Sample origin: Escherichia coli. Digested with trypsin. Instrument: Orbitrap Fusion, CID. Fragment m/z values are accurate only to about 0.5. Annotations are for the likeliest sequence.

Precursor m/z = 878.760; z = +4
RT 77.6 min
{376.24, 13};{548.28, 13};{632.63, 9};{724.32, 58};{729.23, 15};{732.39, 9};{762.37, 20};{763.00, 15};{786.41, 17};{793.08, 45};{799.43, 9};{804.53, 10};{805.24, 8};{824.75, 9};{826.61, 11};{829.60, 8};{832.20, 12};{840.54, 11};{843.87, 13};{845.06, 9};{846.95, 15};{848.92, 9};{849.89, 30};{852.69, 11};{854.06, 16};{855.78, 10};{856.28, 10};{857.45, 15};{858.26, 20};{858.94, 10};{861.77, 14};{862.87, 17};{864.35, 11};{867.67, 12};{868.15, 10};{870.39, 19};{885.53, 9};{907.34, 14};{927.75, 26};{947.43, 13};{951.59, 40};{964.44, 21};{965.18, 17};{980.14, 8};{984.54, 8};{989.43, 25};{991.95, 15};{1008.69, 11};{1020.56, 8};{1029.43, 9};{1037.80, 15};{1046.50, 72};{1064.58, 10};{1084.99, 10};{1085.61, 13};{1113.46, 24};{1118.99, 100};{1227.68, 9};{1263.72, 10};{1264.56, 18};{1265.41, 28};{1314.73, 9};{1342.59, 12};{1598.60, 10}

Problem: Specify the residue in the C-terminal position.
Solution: Lysine, K.

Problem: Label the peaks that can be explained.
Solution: y1 376.24, y3 548.28, y16+++ 724.32, y5 732.39, b6 786.41, y13++ 793.08, b19+++ 799.43, y19+++ 824.75, y14++ or a7 857.45, b7 885.53, y15++ 907.34, b23+++ 927.75, y7 or y23+++ 947.43, b24+++ 951.59, b15++ 964.44, b8 984.54, y26+++ 1037.80, b27+++ 1046.50, y16++ 1085.61, b11 1227.68, y20++ 1264.56, y21++ or a12 1314.73, b12 1342.59

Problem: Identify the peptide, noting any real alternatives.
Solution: [+229.1629]-GDATVLVVGADDK[+229.1629]VETRPIVASQAIGDK[+229.1629] (high)